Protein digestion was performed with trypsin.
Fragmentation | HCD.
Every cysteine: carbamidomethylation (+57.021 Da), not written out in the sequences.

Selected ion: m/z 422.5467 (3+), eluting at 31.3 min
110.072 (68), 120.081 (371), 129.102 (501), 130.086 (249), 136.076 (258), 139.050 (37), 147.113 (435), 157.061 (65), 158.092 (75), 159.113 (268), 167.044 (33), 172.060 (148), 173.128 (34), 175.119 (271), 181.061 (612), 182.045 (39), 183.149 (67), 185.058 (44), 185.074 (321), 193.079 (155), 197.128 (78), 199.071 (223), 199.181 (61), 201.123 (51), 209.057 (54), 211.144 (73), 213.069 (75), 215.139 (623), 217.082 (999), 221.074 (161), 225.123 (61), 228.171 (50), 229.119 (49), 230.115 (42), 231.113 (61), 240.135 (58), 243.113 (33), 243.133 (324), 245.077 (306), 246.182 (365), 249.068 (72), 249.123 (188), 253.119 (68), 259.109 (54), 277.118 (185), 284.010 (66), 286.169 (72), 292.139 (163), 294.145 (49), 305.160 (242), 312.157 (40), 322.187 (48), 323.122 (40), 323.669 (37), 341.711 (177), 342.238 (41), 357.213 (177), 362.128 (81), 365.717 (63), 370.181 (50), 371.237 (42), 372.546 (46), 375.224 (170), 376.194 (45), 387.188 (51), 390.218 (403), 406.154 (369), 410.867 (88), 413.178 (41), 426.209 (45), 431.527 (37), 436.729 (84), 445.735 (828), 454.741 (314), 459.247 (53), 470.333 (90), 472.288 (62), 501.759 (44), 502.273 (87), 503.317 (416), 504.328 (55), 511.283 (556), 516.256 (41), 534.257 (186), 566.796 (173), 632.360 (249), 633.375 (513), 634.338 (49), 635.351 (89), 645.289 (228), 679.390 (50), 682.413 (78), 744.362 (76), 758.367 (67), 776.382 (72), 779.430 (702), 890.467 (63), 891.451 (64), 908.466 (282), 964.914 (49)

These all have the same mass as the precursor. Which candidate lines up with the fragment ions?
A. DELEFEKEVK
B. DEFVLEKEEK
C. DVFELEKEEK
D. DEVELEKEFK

DELEFEKEVK, option A.

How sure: confident
What each peak is:
immonium F	120.081
y1-H2O	129.102
y1-NH3	130.086
y1	147.113
int. EV-CO	201.123
int. EL-CO	215.139
a2	217.082
int. EL-H2O	225.123
y2-H2O	228.171
int. EV	229.119
int. EL	243.133
b2	245.077
y2	246.182
int. EF-CO	249.123
int. EF-H2O	259.109
int. EF	277.118
y3-H2O	357.213
y3	375.224
int. EKE	387.188
y6^2	390.218
y7-H2O^2	445.735
y7^2	454.741
y8-H2O^2	502.273
y4	503.317
y8^2	511.283
int. EFEK	534.257
y9-H2O^2	566.796
y5	632.360
y6	779.430
y7-H2O	890.467
y7-NH3	891.451
y7	908.466